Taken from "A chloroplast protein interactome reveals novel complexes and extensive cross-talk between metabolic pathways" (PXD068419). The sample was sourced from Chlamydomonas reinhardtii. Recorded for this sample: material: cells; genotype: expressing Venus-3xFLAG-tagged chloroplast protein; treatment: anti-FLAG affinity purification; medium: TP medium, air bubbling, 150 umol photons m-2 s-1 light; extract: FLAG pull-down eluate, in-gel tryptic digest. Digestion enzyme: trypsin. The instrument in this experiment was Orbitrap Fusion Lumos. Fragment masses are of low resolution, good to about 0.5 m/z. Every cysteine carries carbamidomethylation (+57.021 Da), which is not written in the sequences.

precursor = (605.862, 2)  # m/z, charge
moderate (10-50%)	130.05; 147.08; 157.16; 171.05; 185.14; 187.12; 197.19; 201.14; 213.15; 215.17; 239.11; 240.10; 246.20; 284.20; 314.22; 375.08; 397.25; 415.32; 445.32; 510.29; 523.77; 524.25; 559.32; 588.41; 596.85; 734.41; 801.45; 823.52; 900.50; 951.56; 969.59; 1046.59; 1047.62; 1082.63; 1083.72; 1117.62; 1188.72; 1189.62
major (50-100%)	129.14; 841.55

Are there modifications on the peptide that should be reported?
Modifications to report: none.

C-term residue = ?
Lysine, i.e. K.

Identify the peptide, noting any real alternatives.
QQLPLADGLKK
Certainty: confident

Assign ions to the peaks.
y1-18	129.14
y8	841.55
b10-18	1046.59
y1	147.08
b10-18 M+1	1047.62
b2-17	240.10
y10	1082.63
b8	823.52
b2-18	239.11
y4	445.32
precursor-18^2+	596.85